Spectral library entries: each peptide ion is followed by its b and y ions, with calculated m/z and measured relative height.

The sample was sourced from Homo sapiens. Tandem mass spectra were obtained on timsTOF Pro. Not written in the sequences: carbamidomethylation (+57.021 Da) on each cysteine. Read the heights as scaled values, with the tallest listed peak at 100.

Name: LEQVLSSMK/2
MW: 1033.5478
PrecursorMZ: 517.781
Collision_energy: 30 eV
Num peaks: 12
243.134 50 b2
278.153 27 y2
365.185 49 y3
371.193 48 b3
452.217 100 y4
470.261 94 b4
565.301 53 y5
664.370 41 y6
670.377 57 b6
792.428 68 y7
888.450 26 b8
921.471 53 y8

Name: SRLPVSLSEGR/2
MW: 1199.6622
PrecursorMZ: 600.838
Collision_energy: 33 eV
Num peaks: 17
232.140 17 y2
244.140 8 b2
357.224 12 b3
361.183 7 y3
448.215 10 y4
454.277 7 b4
553.346 21 b5
561.299 13 y5
640.378 15 b6
648.331 31 y6
747.400 24 y7
753.462 24 b7
840.494 16 b8
844.452 100 y8
957.536 34 y9
969.536 31 b9
1026.558 24 b10

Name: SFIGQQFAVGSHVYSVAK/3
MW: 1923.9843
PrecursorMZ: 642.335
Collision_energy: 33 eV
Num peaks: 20
348.192 54 b3
404.250 46 y4
405.213 53 b4
533.272 5 b5
559.304 38 y11^2+
567.314 53 y5
632.838 88 y12^2+
661.330 75 b6
666.382 33 y6
696.867 60 y13^2+
760.896 65 y14^2+
789.407 60 y15^2+
803.441 37 y7
845.949 100 y16^2+
890.473 59 y8
947.495 23 y9
1046.563 5 y10
1117.600 16 y11
1264.668 21 y12
1392.727 20 y13

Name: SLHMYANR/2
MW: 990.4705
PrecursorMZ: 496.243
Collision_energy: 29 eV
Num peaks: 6
338.182 32 b3
360.199 43 y3
469.223 25 b4
523.262 52 y4
654.303 100 y5
791.362 22 y6

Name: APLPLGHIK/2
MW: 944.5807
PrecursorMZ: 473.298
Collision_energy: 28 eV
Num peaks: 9
260.197 14 y2
282.181 5 b3
397.256 11 y3
454.277 15 y4
567.361 20 y5
664.414 100 y6
686.398 12 b7
777.498 27 y7
874.551 9 y8